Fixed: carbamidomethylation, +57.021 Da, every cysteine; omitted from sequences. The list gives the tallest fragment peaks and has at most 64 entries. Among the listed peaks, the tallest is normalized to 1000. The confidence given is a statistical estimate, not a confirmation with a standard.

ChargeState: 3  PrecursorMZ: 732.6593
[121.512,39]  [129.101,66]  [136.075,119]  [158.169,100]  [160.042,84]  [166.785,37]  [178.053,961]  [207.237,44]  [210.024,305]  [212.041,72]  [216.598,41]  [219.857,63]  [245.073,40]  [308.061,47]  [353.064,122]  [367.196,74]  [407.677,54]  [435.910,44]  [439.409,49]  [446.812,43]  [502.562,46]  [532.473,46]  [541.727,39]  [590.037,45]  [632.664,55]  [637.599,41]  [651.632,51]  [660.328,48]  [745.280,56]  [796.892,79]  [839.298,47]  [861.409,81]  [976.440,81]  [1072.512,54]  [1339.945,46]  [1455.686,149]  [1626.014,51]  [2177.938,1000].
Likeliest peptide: EDTEEHHLRDYFEQYGK
Match probability: 90%
Mass error: +0.2 ppm
Share of listed intensity explained: 16%
Backbone bonds with an ion: 5 of 16
Neutral mass: 2194.956 Da
Marked peaks: y1-H2O at 129.10, Y immonium at 136.08, b2 at 245.07, y3 at 367.20, y12^2 at 796.89, y13^2 at 861.41, y15^2 at 976.44, y11 at 1455.69

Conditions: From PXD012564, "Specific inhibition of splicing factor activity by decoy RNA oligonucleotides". Source species: Homo sapiens. Protein digestion was performed with trypsin. The experiment used Q Exactive as its mass spectrometer. Fragments with a clear isotope pattern were recalculated as singly charged ions.